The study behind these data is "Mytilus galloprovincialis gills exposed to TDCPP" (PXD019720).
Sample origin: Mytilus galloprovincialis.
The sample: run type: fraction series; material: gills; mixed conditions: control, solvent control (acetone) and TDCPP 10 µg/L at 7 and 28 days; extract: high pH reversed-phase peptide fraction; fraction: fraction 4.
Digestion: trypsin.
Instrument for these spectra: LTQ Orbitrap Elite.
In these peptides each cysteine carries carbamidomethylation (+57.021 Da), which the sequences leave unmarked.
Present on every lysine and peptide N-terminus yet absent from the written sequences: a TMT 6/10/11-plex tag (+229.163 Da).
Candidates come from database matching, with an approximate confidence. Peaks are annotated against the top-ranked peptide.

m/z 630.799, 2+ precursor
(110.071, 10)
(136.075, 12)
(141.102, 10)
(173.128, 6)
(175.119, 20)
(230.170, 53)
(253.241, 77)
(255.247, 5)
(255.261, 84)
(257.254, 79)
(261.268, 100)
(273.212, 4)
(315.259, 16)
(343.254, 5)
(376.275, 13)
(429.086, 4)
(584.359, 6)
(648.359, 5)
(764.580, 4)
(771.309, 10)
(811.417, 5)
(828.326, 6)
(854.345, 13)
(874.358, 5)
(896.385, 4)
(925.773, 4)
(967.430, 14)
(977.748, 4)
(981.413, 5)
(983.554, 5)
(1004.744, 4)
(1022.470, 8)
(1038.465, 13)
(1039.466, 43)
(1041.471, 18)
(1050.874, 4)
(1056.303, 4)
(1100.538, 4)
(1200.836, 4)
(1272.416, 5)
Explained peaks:
175.12: y1 +R
771.31: y6
343.25: b1 +L
648.36: b4 +M[+15.9949]SA
811.42: b5 +Y
854.35: y7-CH4SO
584.36: b4-CH4SO
315.26: a1
136.08: imm(Y)
230.17: intact tag
Likeliest peptide: LM[+15.9949]SAYCDR [probable]
Molecular formula: C49[13C]4H86N13[15N]O17S2; Matched intensity: 21%; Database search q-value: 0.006; Protein: Small ubiquitin-related modifier (MGAL_10B028071, A0A8B6BTU3); Organism: Mytilus galloprovincialis; Precursor neutral mass: 1259.583 Da; Order not fixed by the main ion series: S3-A4, C6-D7